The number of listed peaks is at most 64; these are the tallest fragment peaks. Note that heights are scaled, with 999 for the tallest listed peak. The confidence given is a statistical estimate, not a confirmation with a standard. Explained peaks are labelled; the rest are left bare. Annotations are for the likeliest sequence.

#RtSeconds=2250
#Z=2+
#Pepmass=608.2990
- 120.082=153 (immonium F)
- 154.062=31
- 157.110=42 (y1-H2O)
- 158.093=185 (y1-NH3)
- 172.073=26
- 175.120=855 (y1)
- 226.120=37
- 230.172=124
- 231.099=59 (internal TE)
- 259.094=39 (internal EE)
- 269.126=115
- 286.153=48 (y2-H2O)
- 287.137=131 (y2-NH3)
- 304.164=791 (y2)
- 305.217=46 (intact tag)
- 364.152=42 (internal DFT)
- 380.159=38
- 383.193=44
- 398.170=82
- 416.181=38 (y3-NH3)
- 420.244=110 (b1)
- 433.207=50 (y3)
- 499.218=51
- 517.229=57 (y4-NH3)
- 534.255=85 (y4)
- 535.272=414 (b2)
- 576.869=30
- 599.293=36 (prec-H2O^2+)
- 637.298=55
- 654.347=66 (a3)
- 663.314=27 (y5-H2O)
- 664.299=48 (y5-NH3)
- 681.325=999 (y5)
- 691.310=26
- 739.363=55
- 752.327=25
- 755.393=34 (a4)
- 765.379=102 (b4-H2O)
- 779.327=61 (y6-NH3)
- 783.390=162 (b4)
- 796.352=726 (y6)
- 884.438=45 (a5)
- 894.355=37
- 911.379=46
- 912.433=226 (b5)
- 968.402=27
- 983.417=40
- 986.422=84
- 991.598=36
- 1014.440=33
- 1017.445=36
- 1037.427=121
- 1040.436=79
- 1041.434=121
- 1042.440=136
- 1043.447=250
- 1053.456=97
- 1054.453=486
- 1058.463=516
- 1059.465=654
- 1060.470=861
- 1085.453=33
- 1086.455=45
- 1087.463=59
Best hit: (tmtpro)-DDFTEER
Chance of being right: 0.99
Calculated monoisotopic mass: 1214.5740 Da
Protein: Succinate dehydrogenase [ubiquinone] iron-sulfur subunit, mitochondrial (Sdhb, Q9CQA3)
Precursor neutral mass: 1214.583 Da
Order taken from the database: none

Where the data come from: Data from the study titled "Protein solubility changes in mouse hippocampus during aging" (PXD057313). The sample is from Mus musculus. Protease: trypsin. These are HCD spectra acquired on Orbitrap Exploris 480.